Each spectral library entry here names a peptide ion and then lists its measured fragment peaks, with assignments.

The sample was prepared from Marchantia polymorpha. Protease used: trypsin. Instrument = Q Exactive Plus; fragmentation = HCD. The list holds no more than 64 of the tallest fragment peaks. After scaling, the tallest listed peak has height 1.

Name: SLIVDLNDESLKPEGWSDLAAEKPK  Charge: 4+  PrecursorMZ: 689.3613
102.055(0.032) imm(E)
120.081(0.061)
129.102(0.301) y1-H2O
130.065(0.064)
136.075(0.057)
147.113(0.039) y1
159.091(0.074) imm(W)
173.128(1.000) a2
185.164(0.336) internal IV-CO
187.107(0.040) internal VD-CO
199.180(0.049) internal LI-CO
201.123(0.862) b2
213.159(0.121) internal IV
215.102(0.101) internal VD
226.154(0.029) y2-H2O
227.176(0.030) internal LI
228.133(0.035) internal LN
229.118(0.081) internal DL
230.077(0.032) internal ND
240.134(0.042)
244.165(0.135) y2
269.185(0.056)
314.207(0.209) b3
328.186(0.160) internal IVD
343.162(0.055) internal DLN
359.118(0.026) internal NDE
372.260(0.068) y3
413.276(0.037) b4
458.184(0.032)
479.765(0.036) y9(2+)
501.302(0.049) y4
572.339(0.156) y5
587.233(0.029)
643.376(0.209) y6
672.245(0.030)
705.352(0.065) y19(3+)
714.360(0.153) y13(2+)
743.048(0.058) y20(3+)
756.460(0.082) y7
778.409(0.095) y14(2+)
781.387(0.094) y21(3+)
808.739(0.038)
814.411(0.095) y22(3+)
834.960(0.030)
835.458(0.034)
852.439(0.048) b8-H2O
871.489(0.077) y8
878.465(0.106) y16(2+)
884.405(0.040)
884.895(0.028)
942.988(0.086) y17(2+)
958.520(0.102) y9
1000.498(0.161) y18(2+)
1049.015(0.037) y19-NH3(2+)
1049.504(0.041)
1057.522(0.233) y19(2+)
1114.068(0.068) y20(2+)
1163.071(0.031) y21-NH3(2+)
1171.578(0.199) y21(2+)
1201.600(0.027)
1221.112(0.040) y22(2+)
1221.597(0.029)
1427.714(0.161) y13
1429.697(0.027)
Confidence: 0.99

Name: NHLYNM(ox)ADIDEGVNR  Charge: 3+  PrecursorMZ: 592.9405
102.055(0.106) imm(E)
110.071(0.118) imm(H)
113.071(0.174)
124.039(0.754)
129.102(0.256)
130.086(0.066)
136.075(0.112) imm(Y)
141.065(0.333)
147.112(0.085)
158.092(0.074) y1-NH3
175.119(0.218) y1
187.071(0.067)
188.037(0.286)
201.123(0.108)
205.063(0.260)
219.079(0.069)
234.122(0.139)
239.094(0.146)
240.134(0.078)
252.108(0.232) b2
262.084(0.110)
276.166(0.066)
285.008(0.110)
289.161(0.084) y2
299.061(0.119)
321.652(0.107) b5(2+)
333.156(0.107)
355.069(1.000)
365.189(0.193) b3
386.655(0.080) b6-NH3(2+)
395.169(0.297) b6(2+)
445.251(0.406) y4
447.688(0.140)
450.217(0.070) y8-H2O(2+)
456.202(0.124)
462.265(0.186)
517.709(0.084)
528.256(0.168) b4
552.577(0.065)
571.592(0.165)
571.919(0.106)
574.295(0.400) y5
575.290(0.084)
599.323(0.117)
642.298(0.378) b5
643.292(0.090)
689.321(0.669) y6
700.293(0.092)
708.801(0.387)
713.370(0.165)
730.300(0.128)
758.330(0.113)
777.838(0.083)
786.845(0.535)
789.327(0.134) b6
802.405(0.269) y7
803.398(0.086)
828.390(0.124)
899.427(0.265) y8-H2O
917.430(0.182) y8
975.404(0.224) b8
976.393(0.066)
988.458(0.080) y9
1034.415(0.078)
Confidence: 0.90